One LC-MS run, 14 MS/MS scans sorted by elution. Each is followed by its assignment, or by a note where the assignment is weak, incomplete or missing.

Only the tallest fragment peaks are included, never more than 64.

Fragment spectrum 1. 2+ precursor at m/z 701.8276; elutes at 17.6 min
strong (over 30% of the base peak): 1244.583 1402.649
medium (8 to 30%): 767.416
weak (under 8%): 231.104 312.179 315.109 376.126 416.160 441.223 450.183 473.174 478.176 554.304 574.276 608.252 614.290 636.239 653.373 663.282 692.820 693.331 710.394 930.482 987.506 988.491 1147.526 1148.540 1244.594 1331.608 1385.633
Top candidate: ASPC[Carbamidomethyl]GYGGVIEHR [secure, 99%]
Peaks accounted for: 312.18 y(2)+, 441.22 y(3)+, 554.30 y(4)+, 653.37 y(5)+, 710.39 y(6)+, 767.42 y(7)+, 930.48 y(8)+, 987.51 y(9)+, 1147.53 y(10)+, 574.28 y(10)++, 1244.58 y(11)+, 1331.61 y(12)+, 416.16 b(4)+, 473.17 b(5)+, 636.24 b(6)+, 614.29 y(11)-NH3++, 608.25 a(6)+, 692.82 precursor-H2O++, 1402.65 precursor+, 315.11 internal-PC[Carbamidomethyl]G, 478.18 internal-PC[Carbamidomethyl]GY

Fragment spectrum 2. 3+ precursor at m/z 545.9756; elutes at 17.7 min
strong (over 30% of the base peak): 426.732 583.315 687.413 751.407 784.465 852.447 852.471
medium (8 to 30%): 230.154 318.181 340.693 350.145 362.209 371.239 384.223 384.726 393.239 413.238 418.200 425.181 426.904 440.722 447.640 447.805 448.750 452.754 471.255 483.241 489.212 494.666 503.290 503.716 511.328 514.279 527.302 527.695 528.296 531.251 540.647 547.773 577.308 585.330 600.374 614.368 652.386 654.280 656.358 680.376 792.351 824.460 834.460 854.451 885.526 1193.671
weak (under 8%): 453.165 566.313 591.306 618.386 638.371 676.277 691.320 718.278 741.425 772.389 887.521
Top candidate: IRTPDPATPALK[Carbamidomethyl]GNK [favoured, 70%] or anything else [outside chance, 30%]
Peaks accounted for: 318.18 y(3)+, 503.29 y(4)+, 687.41 y(6)+, 784.47 y(7)+, 885.53 y(8)+, 527.30 y(10)++, 371.24 b(3)+, 583.32 b(5)+, 680.38 b(6)+, 340.69 b(6)++, 751.41 b(7)+, 852.45 b(8)+, 426.73 b(8)++, 384.22 y(7)-NH3++, 834.46 b(8)-H2O+, 824.46 a(8)+

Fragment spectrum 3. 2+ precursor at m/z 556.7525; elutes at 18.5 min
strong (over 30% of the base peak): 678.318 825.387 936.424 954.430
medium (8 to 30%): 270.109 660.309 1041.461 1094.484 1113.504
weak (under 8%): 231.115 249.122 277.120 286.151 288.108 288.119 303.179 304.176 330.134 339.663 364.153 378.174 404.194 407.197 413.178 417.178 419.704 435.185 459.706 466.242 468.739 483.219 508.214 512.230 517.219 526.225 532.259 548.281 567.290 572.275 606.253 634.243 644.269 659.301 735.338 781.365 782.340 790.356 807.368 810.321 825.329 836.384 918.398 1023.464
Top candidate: ASEFE[Dehydrated]TYGAR [uncertain, 55%] or ASEFET[Dehydrated]YGAR [outside chance, 35%]
The doubt is over which residue is modified.
Peaks accounted for for the leading candidate: 303.18 y(3)+, 466.24 y(4)+, 567.29 y(5)+, 678.32 y(6)+, 339.66 y(6)++, 825.39 y(7)+, 954.43 y(8)+, 1041.46 y(9)+, 288.12 b(3)+, 435.19 b(4)+, 810.32 b(7)+, 286.15 y(3)-NH3+, 660.31 y(6)-H2O+, 807.37 y(7)-H2O+, 404.19 y(7)-H2O++, 936.42 y(8)-H2O+, 512.23 y(9)-H2O++, 270.11 b(3)-H2O+, 417.18 b(4)-H2O+

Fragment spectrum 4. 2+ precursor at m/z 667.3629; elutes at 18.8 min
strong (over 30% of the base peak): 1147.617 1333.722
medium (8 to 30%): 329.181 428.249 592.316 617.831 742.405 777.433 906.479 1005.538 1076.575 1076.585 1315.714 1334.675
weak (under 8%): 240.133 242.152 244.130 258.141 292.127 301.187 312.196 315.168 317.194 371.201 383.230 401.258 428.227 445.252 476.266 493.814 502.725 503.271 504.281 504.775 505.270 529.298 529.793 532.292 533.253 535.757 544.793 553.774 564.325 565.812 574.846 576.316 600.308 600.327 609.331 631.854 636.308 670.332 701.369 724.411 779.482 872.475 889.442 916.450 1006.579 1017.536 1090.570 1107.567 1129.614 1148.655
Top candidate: VSAAVEK[Carbamidomethyl]FQAAR [favoured, 75%] or anything else [outside chance, 25%]
Peaks accounted for: 317.19 y(3)+, 445.25 y(4)+, 592.32 y(5)+, 777.43 y(6)+, 906.48 y(7)+, 1005.54 y(8)+, 503.27 y(8)++, 1076.59 y(9)+, 1147.62 y(10)+, 617.83 y(11)++, 258.14 b(3)+, 329.18 b(4)+, 428.25 b(5)+, 742.41 b(7)+, 1017.54 b(9)+, 544.79 b(10)++, 428.23 y(4)-NH3+, 889.44 y(7)-NH3+, 529.79 y(9)-H2O++, 1129.61 y(10)-H2O+, 240.13 b(3)-H2O+, 301.19 a(4)+, 1333.72 precursor+, 315.17 internal-EK[Carbamidomethyl]

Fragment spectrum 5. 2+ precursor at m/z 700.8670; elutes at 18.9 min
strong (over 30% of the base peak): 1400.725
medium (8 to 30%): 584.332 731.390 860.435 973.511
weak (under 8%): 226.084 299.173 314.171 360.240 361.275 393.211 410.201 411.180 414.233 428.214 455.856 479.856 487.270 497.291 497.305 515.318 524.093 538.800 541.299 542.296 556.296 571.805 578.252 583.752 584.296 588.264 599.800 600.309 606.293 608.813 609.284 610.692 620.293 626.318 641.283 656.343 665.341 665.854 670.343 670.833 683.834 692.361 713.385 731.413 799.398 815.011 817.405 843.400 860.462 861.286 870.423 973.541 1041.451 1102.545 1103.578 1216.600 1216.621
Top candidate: ALNELEFSHK[Carbamidomethyl]R [favoured, 70%] or anything else [outside chance, 30%]
Peaks accounted for: 360.24 y(2)+, 497.29 y(3)+, 584.33 y(4)+, 731.39 y(5)+, 860.44 y(6)+, 973.51 y(7)+, 487.27 y(7)++, 1102.55 y(8)+, 1216.60 y(9)+, 608.81 y(9)++, 665.34 y(10)++, 299.17 b(3)+, 428.21 b(4)+, 541.30 b(5)+, 670.34 b(6)+, 817.41 b(7)+, 713.39 y(5)-H2O+, 843.40 y(6)-NH3+, 599.80 y(9)-H2O++, 656.34 y(10)-H2O++, 410.20 b(4)-H2O+, 411.18 b(4)-NH3+, 799.40 b(7)-H2O+, 692.36 precursor-NH3++, 1400.73 precursor+

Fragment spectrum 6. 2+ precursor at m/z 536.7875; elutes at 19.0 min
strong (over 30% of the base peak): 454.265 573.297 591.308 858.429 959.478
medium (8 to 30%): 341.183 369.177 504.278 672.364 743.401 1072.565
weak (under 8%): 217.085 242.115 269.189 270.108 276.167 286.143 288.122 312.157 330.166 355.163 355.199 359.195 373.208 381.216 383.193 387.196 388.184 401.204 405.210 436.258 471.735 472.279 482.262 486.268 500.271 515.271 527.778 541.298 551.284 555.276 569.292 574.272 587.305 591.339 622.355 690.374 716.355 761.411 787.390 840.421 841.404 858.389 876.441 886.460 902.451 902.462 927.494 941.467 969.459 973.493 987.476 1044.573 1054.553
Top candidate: no peptide assigned

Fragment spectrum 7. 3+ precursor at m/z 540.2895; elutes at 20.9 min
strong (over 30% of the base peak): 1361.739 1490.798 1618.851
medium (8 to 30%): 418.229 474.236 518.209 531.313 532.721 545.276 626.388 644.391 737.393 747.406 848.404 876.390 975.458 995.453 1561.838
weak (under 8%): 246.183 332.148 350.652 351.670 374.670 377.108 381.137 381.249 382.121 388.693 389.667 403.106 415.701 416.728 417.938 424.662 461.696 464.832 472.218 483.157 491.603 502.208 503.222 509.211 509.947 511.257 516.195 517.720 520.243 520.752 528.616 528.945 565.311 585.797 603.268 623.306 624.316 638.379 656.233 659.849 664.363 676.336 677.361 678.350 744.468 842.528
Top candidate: GAESH[Carbamidomethyl]HTVVLIDGVK [outside chance, 35%] or GAESHH[Carbamidomethyl]TVVLIDGVK [outside chance, 35%] or anything else [outside chance, 30%]
The doubt is over which residue is modified.
Peaks accounted for for the leading candidate: 246.18 y(2)+, 418.23 y(4)+, 531.31 y(5)+, 644.39 y(6)+, 842.53 y(8)+, 1361.74 y(12)+, 1490.80 y(13)+, 1561.84 y(14)+, 876.39 b(8)+, 975.46 b(9)+, 626.39 y(6)-H2O+, 737.39 y(13)-NH3++, 678.35 b(13)-H2O++, 1618.85 precursor+

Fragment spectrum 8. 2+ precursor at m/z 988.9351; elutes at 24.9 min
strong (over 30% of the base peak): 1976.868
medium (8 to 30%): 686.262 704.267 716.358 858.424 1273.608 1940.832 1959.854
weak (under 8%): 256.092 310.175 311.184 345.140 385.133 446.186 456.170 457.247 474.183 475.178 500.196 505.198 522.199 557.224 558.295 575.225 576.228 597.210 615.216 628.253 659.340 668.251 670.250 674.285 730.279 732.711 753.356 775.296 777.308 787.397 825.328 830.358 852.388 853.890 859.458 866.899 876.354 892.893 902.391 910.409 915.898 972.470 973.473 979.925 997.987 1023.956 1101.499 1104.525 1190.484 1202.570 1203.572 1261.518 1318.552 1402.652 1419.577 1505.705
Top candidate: ASDAETEATQN[Deamidated]AAGTTFYK [uncertain, 50%] or ASDAETEATQ[Deamidated]NAAGTTFYK [uncertain, 45%]
The doubt is over which residue is modified.
Peaks accounted for for the leading candidate: 310.18 y(2)+, 457.25 y(3)+, 558.30 y(4)+, 659.34 y(5)+, 716.36 y(6)+, 787.40 y(7)+, 858.42 y(8)+, 973.47 y(9)+, 1101.50 y(10)+, 1202.57 y(11)+, 1273.61 y(12)+, 1402.65 y(13)+, 852.39 y(16)++, 345.14 b(4)+, 474.18 b(5)+, 575.23 b(6)+, 704.27 b(7)+, 775.30 b(8)+, 876.35 b(9)+, 1190.48 b(12)+, 1261.52 b(13)+, 1318.55 b(14)+, 1419.58 b(15)+, 256.09 b(3)-H2O+, 456.17 b(5)-H2O+, 557.22 b(6)-H2O+, 686.26 b(7)-H2O+, 446.19 a(5)+, 979.93 precursor-H2O++, 1976.87 precursor+

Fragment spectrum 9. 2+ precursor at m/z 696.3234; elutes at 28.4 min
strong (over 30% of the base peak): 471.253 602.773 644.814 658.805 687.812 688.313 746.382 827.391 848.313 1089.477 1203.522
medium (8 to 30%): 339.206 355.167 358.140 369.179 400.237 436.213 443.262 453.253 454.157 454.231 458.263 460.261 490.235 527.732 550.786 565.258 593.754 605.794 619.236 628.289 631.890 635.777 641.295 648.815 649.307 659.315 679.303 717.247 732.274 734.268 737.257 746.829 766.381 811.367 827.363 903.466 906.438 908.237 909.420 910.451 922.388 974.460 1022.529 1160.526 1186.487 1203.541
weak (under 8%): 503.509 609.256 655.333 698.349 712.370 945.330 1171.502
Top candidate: KLNDPSGDFDNLG [secure, 99%]
Peaks accounted for: 565.26 y(5)+, 471.25 b(4)+, 655.33 b(6)+, 827.39 b(8)+, 974.46 b(9)+, 1089.48 b(10)+, 1203.52 b(11)+, 658.81 b(12)++, 454.23 b(4)-NH3+, 1186.49 b(11)-NH3+, 593.75 b(11)-NH3++, 687.81 precursor-NH3++, 619.24 internal-PSGDFD, 688.31 precursor-NH3++ 13C

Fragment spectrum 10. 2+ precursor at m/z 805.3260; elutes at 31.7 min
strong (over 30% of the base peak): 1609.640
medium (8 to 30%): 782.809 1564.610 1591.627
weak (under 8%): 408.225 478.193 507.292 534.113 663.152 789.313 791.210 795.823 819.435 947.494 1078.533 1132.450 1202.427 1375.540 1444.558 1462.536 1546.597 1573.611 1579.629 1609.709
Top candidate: FSQDM[Oxidation]QPTNVFGGK and a calcium ion in place of two protons (+37.947 Da), position not fixed by the fragments [uncertain, 40%] or anything else [uncertain, 60%]
Peaks accounted for: 408.23 y(4)+, 507.29 y(5)+, 819.44 y(8)+, 947.49 y(9)+

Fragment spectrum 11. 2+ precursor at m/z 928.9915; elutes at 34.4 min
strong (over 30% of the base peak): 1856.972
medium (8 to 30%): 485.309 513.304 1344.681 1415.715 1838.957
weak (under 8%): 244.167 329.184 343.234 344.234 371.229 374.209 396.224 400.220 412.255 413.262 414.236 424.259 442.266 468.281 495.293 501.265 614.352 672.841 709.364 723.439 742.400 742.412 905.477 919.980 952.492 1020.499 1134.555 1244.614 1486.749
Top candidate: LTGVAAPINDYGAIQ[Deamidated]QPK [uncertain, 55%] or LTGVAAPINDYGAIQQ[Deamidated]PK [uncertain, 45%]
The doubt is over which residue is modified.
Peaks accounted for for the leading candidate: 244.17 y(2)+, 501.27 y(4)+, 614.35 y(5)+, 742.41 y(7)+, 905.48 y(8)+, 1020.50 y(9)+, 1134.56 y(10)+, 1344.68 y(12)+, 672.84 y(12)++, 1415.72 y(13)+, 1486.75 y(14)+, 371.23 b(4)+, 442.27 b(5)+, 513.30 b(6)+, 723.44 b(8)+, 952.49 b(10)+, 424.26 b(5)-H2O+, 495.29 b(6)-H2O+, 343.23 a(4)+, 485.31 a(6)+, 919.98 precursor-H2O++, 1856.97 precursor+, 329.18 internal-TGVA, 396.22 internal-APIN

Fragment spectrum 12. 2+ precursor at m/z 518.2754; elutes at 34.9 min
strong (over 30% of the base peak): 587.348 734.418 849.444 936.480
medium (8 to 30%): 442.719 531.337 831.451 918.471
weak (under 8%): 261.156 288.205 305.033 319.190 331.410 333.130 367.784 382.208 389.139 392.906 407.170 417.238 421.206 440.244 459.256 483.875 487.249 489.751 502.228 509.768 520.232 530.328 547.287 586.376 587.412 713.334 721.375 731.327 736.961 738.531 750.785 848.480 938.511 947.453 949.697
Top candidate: VSDFGLQ[Deamidated]LR [secure, 99%]
Peaks accounted for: 288.21 y(2)+, 417.24 y(3)+, 530.33 y(4)+, 587.35 y(5)+, 734.42 y(6)+, 849.44 y(7)+, 936.48 y(8)+, 831.45 y(7)-H2O+, 918.47 y(8)-H2O+, 731.33 b(7)-NH3+, 509.77 precursor-NH3++

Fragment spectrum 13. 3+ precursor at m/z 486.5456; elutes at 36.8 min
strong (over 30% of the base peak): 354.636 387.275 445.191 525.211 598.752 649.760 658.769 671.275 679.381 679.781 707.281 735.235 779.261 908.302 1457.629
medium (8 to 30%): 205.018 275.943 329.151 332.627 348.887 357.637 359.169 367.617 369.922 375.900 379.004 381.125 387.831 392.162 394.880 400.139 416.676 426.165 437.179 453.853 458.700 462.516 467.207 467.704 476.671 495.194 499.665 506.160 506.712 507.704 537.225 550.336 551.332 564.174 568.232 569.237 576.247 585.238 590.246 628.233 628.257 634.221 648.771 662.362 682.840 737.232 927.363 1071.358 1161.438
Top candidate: VYFDTDEYVIR plus a calcium ion in place of two protons (+37.947 Da), site not determined [probable, 90%]
Peaks accounted for: 387.28 y(3)+, 550.34 y(4)+, 679.38 y(5)+, 416.68 y(6)++, 467.21 y(7)++, 679.78 y(10)++, 779.26 b(6)+, 908.30 b(7)+, 1071.36 b(8)+, 662.36 y(5)-NH3+, 671.28 y(10)-NH3++, 1457.63 precursor+, 426.17 internal-YFD

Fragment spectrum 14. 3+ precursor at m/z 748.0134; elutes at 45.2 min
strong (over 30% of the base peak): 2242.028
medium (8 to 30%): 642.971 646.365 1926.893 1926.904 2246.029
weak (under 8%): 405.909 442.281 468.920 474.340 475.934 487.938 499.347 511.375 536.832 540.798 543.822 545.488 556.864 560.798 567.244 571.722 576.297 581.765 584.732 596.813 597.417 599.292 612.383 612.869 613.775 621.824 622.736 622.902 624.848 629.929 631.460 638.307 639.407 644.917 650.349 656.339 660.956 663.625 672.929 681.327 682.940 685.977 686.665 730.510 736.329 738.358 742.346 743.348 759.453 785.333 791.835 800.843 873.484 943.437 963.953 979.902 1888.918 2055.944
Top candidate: no confident match

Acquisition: The specimen is from Caulobacter vibrioides NA1000. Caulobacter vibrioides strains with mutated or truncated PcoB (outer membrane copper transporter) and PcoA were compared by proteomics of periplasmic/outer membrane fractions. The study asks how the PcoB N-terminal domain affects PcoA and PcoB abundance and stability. Sample conditions: strain: NA1000; medium: PYE. Digestion: trypsin. The peptides were measured on timsTOF Pro.